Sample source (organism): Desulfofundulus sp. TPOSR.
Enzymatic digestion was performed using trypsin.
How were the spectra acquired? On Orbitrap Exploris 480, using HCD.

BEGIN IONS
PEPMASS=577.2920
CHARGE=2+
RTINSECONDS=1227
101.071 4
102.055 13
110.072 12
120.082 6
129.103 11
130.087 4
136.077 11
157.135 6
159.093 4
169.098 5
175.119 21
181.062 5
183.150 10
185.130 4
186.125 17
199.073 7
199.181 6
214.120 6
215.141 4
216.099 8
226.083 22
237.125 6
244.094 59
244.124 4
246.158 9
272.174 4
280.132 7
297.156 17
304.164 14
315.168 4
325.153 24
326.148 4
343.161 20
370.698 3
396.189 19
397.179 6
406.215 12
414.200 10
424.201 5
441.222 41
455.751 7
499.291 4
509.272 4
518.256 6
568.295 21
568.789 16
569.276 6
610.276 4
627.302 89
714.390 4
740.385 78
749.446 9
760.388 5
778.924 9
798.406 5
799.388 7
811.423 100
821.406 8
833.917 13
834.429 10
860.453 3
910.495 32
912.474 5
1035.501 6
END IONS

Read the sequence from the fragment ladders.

The neutral mass is 1152.569 Da for the 2+ precursor at m/z 577.2920.

With water plus a proton (19.018) as the starting point, the y ladder from the C-terminus reads:
y1 175.119: +156.101 = R
y2 304.164: +129.045 = E
y3 441.222: +137.058 = H
y4 627.302: +186.080 = W
y5 740.385: +113.083 = L/I
y6 811.423: +71.038 = A
y7 910.495: +99.072 = V
Spacing between the final y ion and MH+: 243.08 = a gap that could be D + Q, or E + N, or G + W

Reading the b ions from the N-terminus, with a proton (1.007) as the start:
b2 244.094: +243.087 = a gap that could be D + Q, or E + N, or G + W
b3 343.161: +99.067 = V
b4 414.200: +71.039 = A

Together the steps give <gap 243.087>VALWHER, with each open stretch written as its mass. L is written for L/I.

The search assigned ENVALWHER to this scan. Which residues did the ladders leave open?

- EN: calculated 243.086, observed 243.087
The whole peptide comes to 1152.568 Da, against 1152.569 measured.

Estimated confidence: 99%
Fragment ions: y6 at 811.423, y4 at 627.302, y5 at 740.385, b2 at 244.094, y3 at 441.222, y7 at 910.495, b3-18 at 325.153, b2-18 at 226.083, y1 at 175.119, b3 at 343.161, b4-18 at 396.189, int NV-28 at 186.125, y2 at 304.164, a1 at 102.055, imm. H at 110.072, y6^2+ at 406.215, b4 at 414.200, a2 at 216.099, y7^2+ at 455.751, int AL-28 at 157.135, int NV at 214.120, y3-17 at 424.201, int AL at 185.130, b5-18 at 509.272, y4-17 at 610.276, imm. W at 159.093, a3 at 315.168, y5^2+ at 370.698